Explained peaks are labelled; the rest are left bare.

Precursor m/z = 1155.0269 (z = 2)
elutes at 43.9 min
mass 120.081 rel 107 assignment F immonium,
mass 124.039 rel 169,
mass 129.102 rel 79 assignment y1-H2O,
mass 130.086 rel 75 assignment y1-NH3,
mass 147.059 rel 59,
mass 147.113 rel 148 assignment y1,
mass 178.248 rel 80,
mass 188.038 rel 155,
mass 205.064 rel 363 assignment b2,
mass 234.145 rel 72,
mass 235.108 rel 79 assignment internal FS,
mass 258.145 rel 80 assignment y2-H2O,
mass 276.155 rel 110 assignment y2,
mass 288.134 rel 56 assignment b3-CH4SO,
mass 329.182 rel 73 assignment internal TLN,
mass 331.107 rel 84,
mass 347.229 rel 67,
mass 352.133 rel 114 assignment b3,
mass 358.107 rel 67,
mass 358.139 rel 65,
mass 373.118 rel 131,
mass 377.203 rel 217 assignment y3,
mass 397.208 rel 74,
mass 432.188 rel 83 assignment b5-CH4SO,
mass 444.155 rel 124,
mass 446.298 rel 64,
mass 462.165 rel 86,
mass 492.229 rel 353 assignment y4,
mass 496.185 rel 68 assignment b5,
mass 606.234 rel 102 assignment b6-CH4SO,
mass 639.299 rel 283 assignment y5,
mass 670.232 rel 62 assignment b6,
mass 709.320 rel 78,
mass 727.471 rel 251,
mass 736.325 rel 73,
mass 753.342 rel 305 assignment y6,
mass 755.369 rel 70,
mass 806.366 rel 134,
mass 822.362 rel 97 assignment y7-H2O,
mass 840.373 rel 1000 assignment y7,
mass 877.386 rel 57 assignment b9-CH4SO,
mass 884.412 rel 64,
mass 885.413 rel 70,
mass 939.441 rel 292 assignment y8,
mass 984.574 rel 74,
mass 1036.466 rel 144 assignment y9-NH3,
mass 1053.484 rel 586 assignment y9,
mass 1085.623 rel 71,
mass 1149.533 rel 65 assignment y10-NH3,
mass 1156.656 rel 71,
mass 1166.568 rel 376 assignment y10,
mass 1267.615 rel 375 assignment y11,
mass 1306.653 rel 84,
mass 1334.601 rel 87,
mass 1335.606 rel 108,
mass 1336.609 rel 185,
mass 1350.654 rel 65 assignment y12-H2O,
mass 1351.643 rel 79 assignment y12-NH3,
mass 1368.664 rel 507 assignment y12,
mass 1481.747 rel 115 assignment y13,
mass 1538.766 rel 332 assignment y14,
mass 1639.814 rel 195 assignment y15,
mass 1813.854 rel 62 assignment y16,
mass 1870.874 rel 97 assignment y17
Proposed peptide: GM(+15.99)FSGC(+71.04)TGLTTLNVSNFDTEK (fairly high)
PTMs: oxidation on M2 and propionamide on C6 | Share of listed intensity explained: 73% | Bond coverage: 19 of 20 | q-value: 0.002 | Order not fixed by the main ion series: G1-M2

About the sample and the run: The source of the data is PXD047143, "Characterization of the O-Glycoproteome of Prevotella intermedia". The sample originates from Prevotella intermedia ATCC 25611 = DSM 20706. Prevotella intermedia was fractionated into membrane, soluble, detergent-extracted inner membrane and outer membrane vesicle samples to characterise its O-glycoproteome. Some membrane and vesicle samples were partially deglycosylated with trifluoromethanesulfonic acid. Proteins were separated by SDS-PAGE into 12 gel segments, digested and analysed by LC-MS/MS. Recorded for this sample: strain: ATCC 25611. Protease used: trypsin. MS instrument: Orbitrap Fusion Lumos.